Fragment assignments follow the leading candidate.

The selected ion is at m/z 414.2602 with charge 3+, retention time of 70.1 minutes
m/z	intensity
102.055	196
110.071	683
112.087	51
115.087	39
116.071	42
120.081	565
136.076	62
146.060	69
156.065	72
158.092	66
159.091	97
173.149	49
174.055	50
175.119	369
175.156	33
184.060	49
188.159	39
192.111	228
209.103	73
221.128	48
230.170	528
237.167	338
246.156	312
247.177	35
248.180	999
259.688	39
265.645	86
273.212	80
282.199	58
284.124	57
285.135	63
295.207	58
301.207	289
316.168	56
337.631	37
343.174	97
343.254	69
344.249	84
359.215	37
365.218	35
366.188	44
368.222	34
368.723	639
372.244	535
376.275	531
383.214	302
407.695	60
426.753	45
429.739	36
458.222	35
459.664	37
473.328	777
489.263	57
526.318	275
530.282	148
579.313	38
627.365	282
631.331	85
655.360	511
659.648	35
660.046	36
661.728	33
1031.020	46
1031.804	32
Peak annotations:
| m/z | ion |
|---|---|
| 376.28 | y1+ |
| 473.33 | y2+ |
| 237.17 | y2++ |
| 301.21 | b1+ |
| 372.24 | b2+ |
| 526.32 | b4+ |
| 655.36 | b5+ |
| 426.75 | y6-NH3++ |
| 273.21 | a1+ |
| 344.25 | a2+ |
| 627.37 | a5+ |
| 284.12 | PGE internal |
| 102.06 | imm E |
| 230.17 | tag ion |
Possible sequences:
* [+229.1629]-AAPGELPK[+229.1629], probability 98%
Mass error: -0.4 ppm
Backbone bonds with an ion: 6 of 7
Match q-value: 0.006
Protein's organism: Mus musculus

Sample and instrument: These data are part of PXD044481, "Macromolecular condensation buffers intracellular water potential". organism=Mus musculus. Proteins were digested with trypsin. Acquisition details: instrument Q Exactive, fragmentation HCD.